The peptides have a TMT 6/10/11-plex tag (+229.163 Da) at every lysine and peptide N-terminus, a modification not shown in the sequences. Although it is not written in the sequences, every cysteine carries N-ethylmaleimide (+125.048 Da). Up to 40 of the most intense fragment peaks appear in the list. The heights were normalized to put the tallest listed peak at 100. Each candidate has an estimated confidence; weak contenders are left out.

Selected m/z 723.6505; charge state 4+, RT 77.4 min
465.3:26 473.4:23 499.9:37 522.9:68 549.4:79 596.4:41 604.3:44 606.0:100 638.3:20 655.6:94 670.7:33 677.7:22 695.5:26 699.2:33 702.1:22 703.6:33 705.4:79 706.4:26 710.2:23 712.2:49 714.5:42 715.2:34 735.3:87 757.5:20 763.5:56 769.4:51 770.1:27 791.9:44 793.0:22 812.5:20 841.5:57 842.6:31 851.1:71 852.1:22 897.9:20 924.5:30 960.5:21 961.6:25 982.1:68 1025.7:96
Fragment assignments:
712.2  y11++
769.4  y12++ +D
851.1  y13++ +Y
924.5  y14++ +F
982.1  y15++ +D
1025.7  y16++ +S
604.3  b4
705.4  b5 +T
465.3  b7++ +HS
522.9  b8++ +D
596.4  b9++ +F
677.7  b10++ +Y
735.3  b11++ +D
791.9  b12++ +I
841.5  b13++ +V
897.9  b14++ +L
706.4  b5 iso1
Suggested sequence: TGSETHSDFYDIVLVAAPLNRK [secure]
Modified residues: only the fixed ones
Elemental formula: C124[13C]8H209N31[15N]2O39
Calculated monoisotopic mass: 2890.5595 Da
Precursor mass error: +4.6 ppm
Cleavages seen: 11 of 21
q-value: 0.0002
Source protein: Prenylcysteine oxidase 1 (Pcyox1, Q9CQF9)
Position in protein: 299-320
Residues the ladder does not order: T1-E4, V15-K22

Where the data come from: The sample under study is from Mus musculus. The sample was digested using trypsin. Acquired on LTQ Orbitrap Velos with CID. Fragment m/z values are accurate only to about 0.5.